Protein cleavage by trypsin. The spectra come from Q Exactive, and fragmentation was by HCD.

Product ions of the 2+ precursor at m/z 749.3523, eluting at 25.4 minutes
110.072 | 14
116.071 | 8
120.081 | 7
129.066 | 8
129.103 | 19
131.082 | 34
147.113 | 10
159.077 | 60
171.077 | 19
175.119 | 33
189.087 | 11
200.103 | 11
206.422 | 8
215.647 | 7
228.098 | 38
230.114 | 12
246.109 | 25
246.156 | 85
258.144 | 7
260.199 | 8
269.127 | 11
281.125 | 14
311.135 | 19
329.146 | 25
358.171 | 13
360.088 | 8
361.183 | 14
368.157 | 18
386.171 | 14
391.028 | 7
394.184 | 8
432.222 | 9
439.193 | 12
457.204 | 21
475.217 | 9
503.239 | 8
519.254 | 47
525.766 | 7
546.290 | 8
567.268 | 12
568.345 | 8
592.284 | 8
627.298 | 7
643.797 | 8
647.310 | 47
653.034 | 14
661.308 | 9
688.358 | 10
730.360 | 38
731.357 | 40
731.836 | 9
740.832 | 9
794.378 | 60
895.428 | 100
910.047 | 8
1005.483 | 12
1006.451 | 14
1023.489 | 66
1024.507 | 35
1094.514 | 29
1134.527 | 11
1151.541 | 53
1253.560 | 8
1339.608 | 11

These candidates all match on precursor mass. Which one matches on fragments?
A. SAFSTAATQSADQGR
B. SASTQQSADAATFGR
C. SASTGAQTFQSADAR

Selected: C, SASTGAQTFQSADAR.

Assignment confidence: 0.99
Annotated peaks:
m/z 120.081: immonium F
m/z 129.066: GA internal
m/z 131.082: a2
m/z 159.077: b2
m/z 171.077: ST-H2O internal
m/z 175.119: y1
m/z 189.087: ST internal
m/z 200.103: AQ internal
m/z 228.098: b3-H2O
m/z 230.114: QT internal
m/z 246.109: b3
m/z 246.156: y2
m/z 329.146: b4-H2O
m/z 358.171: TGAQ internal
m/z 361.183: y3
m/z 386.171: b5-H2O
m/z 432.222: y4
m/z 457.204: b6-H2O
m/z 475.217: b6
m/z 503.239: y9-H2O²⁺
m/z 519.254: y5
m/z 567.268: y11-H2O²⁺
m/z 647.310: y6
m/z 661.308: y13-H2O²⁺
m/z 740.832: p-NH3²⁺
m/z 794.378: y7
m/z 895.428: y8
m/z 1005.483: y9-H2O
m/z 1006.451: y9-NH3
m/z 1023.489: y9
m/z 1094.514: y10
m/z 1134.527: y11-NH3
m/z 1151.541: y11
m/z 1339.608: y13